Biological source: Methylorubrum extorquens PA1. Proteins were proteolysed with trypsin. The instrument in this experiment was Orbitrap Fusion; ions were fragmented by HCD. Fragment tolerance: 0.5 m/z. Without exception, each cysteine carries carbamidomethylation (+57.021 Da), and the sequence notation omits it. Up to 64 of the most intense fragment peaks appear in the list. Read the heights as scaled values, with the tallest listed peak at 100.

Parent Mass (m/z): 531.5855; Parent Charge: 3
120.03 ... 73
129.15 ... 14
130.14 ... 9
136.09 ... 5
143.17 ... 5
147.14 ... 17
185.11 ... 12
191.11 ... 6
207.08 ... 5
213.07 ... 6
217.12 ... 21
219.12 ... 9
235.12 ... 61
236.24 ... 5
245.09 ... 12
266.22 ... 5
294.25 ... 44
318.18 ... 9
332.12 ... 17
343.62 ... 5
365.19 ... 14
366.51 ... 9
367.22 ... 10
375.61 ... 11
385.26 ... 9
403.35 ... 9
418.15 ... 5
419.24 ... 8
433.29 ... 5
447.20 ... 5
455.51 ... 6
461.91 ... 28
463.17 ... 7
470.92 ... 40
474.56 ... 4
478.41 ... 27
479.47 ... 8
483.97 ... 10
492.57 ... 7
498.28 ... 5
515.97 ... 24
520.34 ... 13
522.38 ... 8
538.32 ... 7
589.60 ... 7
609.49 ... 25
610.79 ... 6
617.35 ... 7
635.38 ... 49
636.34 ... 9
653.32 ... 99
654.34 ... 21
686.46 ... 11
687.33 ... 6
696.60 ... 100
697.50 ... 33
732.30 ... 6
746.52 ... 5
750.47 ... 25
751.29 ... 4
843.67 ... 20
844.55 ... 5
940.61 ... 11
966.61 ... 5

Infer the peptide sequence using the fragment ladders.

The precursor appears at m/z 531.5855 with charge 3+; its neutral mass is 1591.735 Da.

y ladder from the C-terminus, baseline water + proton = 19.018:
y1 147.14: +128.12 = K/Q
y2 294.25: +147.11 = F
y3 365.19: +70.94 = A
y4 478.41: +113.22 = L/I
y5 609.49: +131.08 = M
y6 696.60: +87.11 = S
y7 843.67: +147.07 = F
y8 940.61: +96.94 = P
From the final y ion to the whole peptide (MH+): 652.13 = a stretch of undetermined residues

Take a proton (1.007) as the start and read the b series from the N-terminus:
b2 235.12: +234.11 = a mass that would fit A + Y, or F + S, or H + P, or M(+15.99) + S
b ion 538.32: +303.20 = a mass that would fit F + R, or M(+15.99) + R
b ion 653.32: +115.00 = D
b ion 750.47: +97.15 = P

From these steps alone: [gap 234.11][gap 303.20]DPFSMLAF(K/Q). Read L as L or I.

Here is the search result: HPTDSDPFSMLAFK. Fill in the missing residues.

Gap 234.11 -> HP (234.112)
Gap 303.20 -> TDS (303.107)
Calculated mass 1591.734 Da; observed 1591.735 Da.

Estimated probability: 0.99
Peak annotations: 696.60 = y6, 653.32 = b6, 120.03 = F immonium, 235.12 = b2, 635.38 = b6-H2O, 294.25 = y2, 470.92 = y8++, 697.50 = y6 M+1, 461.91 = y8-H2O++, 478.41 = y4, 609.49 = y5, 750.47 = b7, 654.34 = b6 M+1, 843.67 = y7, 147.14 = y1, 129.15 = y1-H2O, 365.19 = y3, 520.34 = b5-H2O, 375.61 = b7++, 940.61 = y8, 483.97 = b9-H2O++, 636.34 = b6-H2O M+1, 318.18 = b3-H2O or b6-H2O++, 479.47 = y4 M+1, 538.32 = b5, 732.30 = b7-H2O, 844.55 = y7 M+1, 433.29 = b4-H2O, 207.08 = a2, 751.29 = b7 M+1